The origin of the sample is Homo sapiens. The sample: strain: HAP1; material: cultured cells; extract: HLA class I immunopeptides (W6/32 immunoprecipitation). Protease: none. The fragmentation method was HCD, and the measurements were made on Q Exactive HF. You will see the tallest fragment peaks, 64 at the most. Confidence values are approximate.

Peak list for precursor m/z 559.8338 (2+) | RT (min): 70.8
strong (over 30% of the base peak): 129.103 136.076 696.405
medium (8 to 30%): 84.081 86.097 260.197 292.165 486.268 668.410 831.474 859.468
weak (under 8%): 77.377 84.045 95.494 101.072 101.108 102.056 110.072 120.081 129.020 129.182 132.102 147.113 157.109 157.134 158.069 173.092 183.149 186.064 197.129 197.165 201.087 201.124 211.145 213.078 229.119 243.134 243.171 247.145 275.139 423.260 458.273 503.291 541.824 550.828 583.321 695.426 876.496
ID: RESLPIYKL
Confidence: 99%
Other candidates: none
Modified residues: none; Formula: C52H87N13O14; Calculated monoisotopic mass: 1117.6495 Da; Intensity explained: 62%; Bond coverage: 5 of 8; From protein: ATP-dependent RNA helicase DHX8 (DHX8, Q14562); Stretches of unproven order: R1-L4
Matched peaks:
  696.41 b(6)+
  136.08 imm(Y)
  292.17 b(5)++
  859.47 b(7)+
  84.08 imm(K-NH3)
  260.20 y(2)+
  831.47 a(7)+
  668.41 a(6)+
  86.10 imm(L/I)
  486.27 b(4)+
  132.10 y(1)+
  423.26 y(3)+
  243.17 y(2)-NH3+
  550.83 parent-H2O++
  102.06 imm(E)
  84.05 imm(E-H2O)
  458.27 a(4)+
  101.11 imm(K)
  211.15 internal-LP
  183.15 internal-LP-CO
  583.32 b(5)+
  201.12 internal-SL